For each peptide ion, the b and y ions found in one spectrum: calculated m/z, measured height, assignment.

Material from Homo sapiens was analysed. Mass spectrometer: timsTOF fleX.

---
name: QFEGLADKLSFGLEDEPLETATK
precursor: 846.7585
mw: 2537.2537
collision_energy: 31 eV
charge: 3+
mass_to_charge: [420.245,549.288,566.772,651.825,703.869,759.425,888.467,889.465,890.425,1003.494,1039.039,1060.015,1067.549,1089.557,1132.071,1132.537]
height: [64.8,67.0,86.8,25.3,34.1,58.3,50.5,58.3,68.1,67.0,9.9,100.0,60.4,23.1,35.2,37.4]
annotation: ["y4","y5","y10^2","y12^2","b13^2","y7","y8","y16^2","b16^2","y9","y19^2","b19^2","y20^2","b10","y21^2","y10"]

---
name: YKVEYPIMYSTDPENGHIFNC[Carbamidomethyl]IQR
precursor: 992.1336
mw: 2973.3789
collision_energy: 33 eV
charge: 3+
mass_to_charge: [292.166,391.234,520.277,683.340,742.857,837.404,1024.517,1146.530,1342.118,1490.687]
height: [80.8,38.5,78.2,33.3,28.2,55.1,100.0,50.0,83.3,39.7]
annotation: ["b2","b3","b4","b5","y12^2","y6","b8","y19^2","y22^2","b12"]

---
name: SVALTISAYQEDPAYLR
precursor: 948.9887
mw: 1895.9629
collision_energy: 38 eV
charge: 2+
mass_to_charge: [451.266,472.277,522.303,585.361,619.356,672.393,734.383,743.430,863.426,906.493,991.484,1034.552,1154.548,1225.585,1312.617,1425.701,1446.711,1526.749]
height: [33.3,100.0,44.4,55.6,72.7,40.4,63.6,38.4,44.4,32.3,31.3,45.5,40.4,34.4,60.6,25.2,62.6,31.3]
annotation: ["y3","b5","y4","b6","y5","b7","y6","b8","y7","b9","y8","b10","y9","y10","y11","y12","b14","y13"]

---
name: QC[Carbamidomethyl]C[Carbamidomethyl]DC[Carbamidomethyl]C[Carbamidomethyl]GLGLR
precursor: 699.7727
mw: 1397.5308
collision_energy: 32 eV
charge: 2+
mass_to_charge: [289.096,345.224,458.309,515.330,564.154,675.361,724.185,835.391,941.237,950.418,1110.449]
height: [76.9,91.2,47.2,73.6,22.0,50.5,40.6,62.6,53.9,49.4,100.0]
annotation: ["b2","y3","y4","y5","b4","y6","b5","y7","b7","y8","y9"]

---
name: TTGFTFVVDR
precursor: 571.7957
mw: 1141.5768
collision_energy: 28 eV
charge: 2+
mass_to_charge: [389.214,488.283,508.240,635.351,655.309,736.399,883.467,940.489,968.472,1041.536]
height: [41.2,76.3,53.6,100.0,10.3,59.8,53.6,9.3,11.3,21.7]
annotation: ["y3","y4","b5","y5","b6","y6","y7","y8","b9","y9"]

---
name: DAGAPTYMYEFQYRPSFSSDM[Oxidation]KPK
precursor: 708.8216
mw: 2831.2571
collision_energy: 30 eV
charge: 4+
mass_to_charge: [244.093,315.130,634.323,676.294,721.355,729.856,807.334,808.387,867.419,931.941,939.412,970.398,1013.472,1056.462,1078.993,1160.524,1211.048]
height: [53.3,51.4,13.3,41.9,8.6,76.2,20.9,26.7,100.0,47.6,57.1,50.5,40.9,44.8,19.0,52.4,53.3]
annotation: ["b3","b4","y5","b7","y6","y12^2","b8","y7","y14^2","y15^2","b16^2","b9","y16^2","b18^2","y17^2","y18^2","y19^2"]

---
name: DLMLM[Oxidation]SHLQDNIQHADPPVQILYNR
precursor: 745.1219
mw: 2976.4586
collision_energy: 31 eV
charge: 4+
mass_to_charge: [289.162,403.730,452.225,501.790,550.317,565.309,678.393,806.452,905.520,939.927,957.453,988.454,1002.573,1085.512,1086.514,1099.626,1150.544]
height: [41.6,33.6,39.4,73.0,62.8,60.6,100.0,16.1,37.2,81.0,16.1,59.1,7.3,44.5,35.0,9.5,29.2]
annotation: ["y2","y6^2","y3","y8^2","y9^2","y4","y5","y6","y7","b16^2","b8","b17^2","y8","b9","b19^2","y9","b20^2"]

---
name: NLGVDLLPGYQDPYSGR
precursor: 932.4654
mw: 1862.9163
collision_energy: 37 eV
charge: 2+
mass_to_charge: [285.156,384.224,482.236,499.251,579.289,612.335,694.315,725.419,822.374,822.472,879.493,985.437,1042.459,1042.557,1139.512,1252.596,1285.642,1365.680,1480.707]
height: [87.5,100.0,98.4,78.1,62.5,65.6,89.1,95.3,40.6,34.4,59.4,60.9,65.6,51.6,59.4,46.9,34.4,34.4,34.4]
annotation: ["b3","b4","y4","b5","y5","b6","y6","b7","y7","b8","b9","y8","y9","b10","y10","y11","b12","y12","y13"]

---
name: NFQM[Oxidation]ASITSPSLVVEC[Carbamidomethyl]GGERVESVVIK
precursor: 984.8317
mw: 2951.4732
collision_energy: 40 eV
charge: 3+
mass_to_charge: [390.177,537.213,608.250,695.282,808.366,979.025,1022.541,1073.065,1115.642,1129.607,1173.123,1208.641,1282.159,1346.188,1403.691]
height: [36.4,63.6,51.5,66.7,85.8,60.6,58.6,59.6,38.4,55.6,100.0,11.1,43.4,60.6,55.6]
annotation: ["b3","b4","b5","b6","b7","y18^2","y19^2","y20^2","y10","y21^2","y22^2","y23^2","y24^2","y25^2","b26^2"]

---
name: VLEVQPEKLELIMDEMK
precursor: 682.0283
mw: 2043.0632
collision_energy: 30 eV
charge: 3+
mass_to_charge: [278.153,342.202,407.196,522.223,569.329,583.327,625.330,653.263,666.382,689.851,738.378,766.347,802.407,851.941,879.431,916.463,973.005,1008.474,1036.604,1278.730,1378.696]
height: [48.8,39.8,43.1,35.8,61.0,70.8,50.4,30.1,21.9,61.0,100.0,48.0,8.9,81.3,72.4,84.6,41.5,32.5,7.3,7.3,48.8]
annotation: ["y2","b3","y3","y4","b5","b10^2","y10^2","y5","b6","y11^2","y12^2","y6","y13^2","y14^2","y7","y15^2","y16^2","y8","b9","b11","y11"]

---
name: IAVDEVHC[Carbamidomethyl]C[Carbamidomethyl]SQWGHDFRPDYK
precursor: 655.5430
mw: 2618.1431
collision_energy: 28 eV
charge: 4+
mass_to_charge: [310.176,413.216,470.730,528.266,567.770,743.316,764.394,825.425,840.356,848.370,928.386,940.452,996.915,1168.484,1171.487]
height: [49.5,51.6,9.7,75.3,100.0,66.7,26.9,39.8,20.4,64.5,61.3,47.3,75.3,62.4,37.6]
annotation: ["y2","y6^2","y7^2","b5","y9^2","b12^2","b7","y6","b14^2","y13^2","y14^2","y7","y15^2","y18^2","b10"]

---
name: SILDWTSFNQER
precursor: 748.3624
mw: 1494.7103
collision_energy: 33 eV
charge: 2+
mass_to_charge: [429.234,432.220,546.263,615.314,693.331,716.361,780.363,803.393,881.411,950.462,1064.505,1067.490,1182.517,1192.563,1295.601]
height: [84.7,44.9,46.9,56.1,72.5,38.8,94.9,22.4,100.0,30.6,22.4,37.7,54.1,10.2,49.0]
annotation: ["b4","y3","y4","b5","y5","b6","y6","b7","y7","b8","b9","y8","y9","b10","y10"]